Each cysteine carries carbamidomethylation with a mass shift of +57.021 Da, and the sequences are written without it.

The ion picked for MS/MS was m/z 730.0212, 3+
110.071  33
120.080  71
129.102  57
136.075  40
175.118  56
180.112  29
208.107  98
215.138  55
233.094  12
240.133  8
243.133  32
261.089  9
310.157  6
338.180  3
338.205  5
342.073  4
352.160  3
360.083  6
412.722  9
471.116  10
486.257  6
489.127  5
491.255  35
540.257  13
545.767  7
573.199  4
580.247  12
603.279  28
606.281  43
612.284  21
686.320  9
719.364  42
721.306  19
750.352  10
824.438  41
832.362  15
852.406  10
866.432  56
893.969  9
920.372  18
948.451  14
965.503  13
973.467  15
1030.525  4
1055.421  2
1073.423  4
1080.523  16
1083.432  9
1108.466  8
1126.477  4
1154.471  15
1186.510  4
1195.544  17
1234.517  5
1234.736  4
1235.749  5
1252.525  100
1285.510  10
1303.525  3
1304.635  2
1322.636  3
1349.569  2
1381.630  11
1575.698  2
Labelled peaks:
ion	m/z
y(1)	175.118
y(4)	491.255
y(5)	606.281
y(6)	719.364
y(7)	866.432
y(8)	965.503
y(9)	1080.523
y(10)	1195.544
y(11)	1381.630
y(13)	1575.698
y(14) 2+	852.406
y(16) 2+	973.467
b(2)	243.133
b(10) 2+	612.284
b(11)	1322.636
b(3)-H2O	338.205
b(9)-H2O 2+	545.767
b(10)-H2O 2+	603.279
a(2)	215.138
imm(H)	110.071
imm(F)	120.080
Peptide: ELIEKGHWDDVFLDSTQR, 0.99
Molecular formula: C97H146N26O32 | Calculated mass: 2187.0596 Da | Precursor mass error: -8.2 ppm | Intensity explained: 47% | Cleavages seen: 12 of 17 | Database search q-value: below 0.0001 | Species: Homo sapiens | Order taken from the database: E1-L2, I3-E4, G6-H7, S15-Q17

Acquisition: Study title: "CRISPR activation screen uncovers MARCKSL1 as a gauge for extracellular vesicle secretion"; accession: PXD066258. This sample is of Homo sapiens origin. The protein sample was treated with trypsin for digestion. Peptides were fragmented with HCD.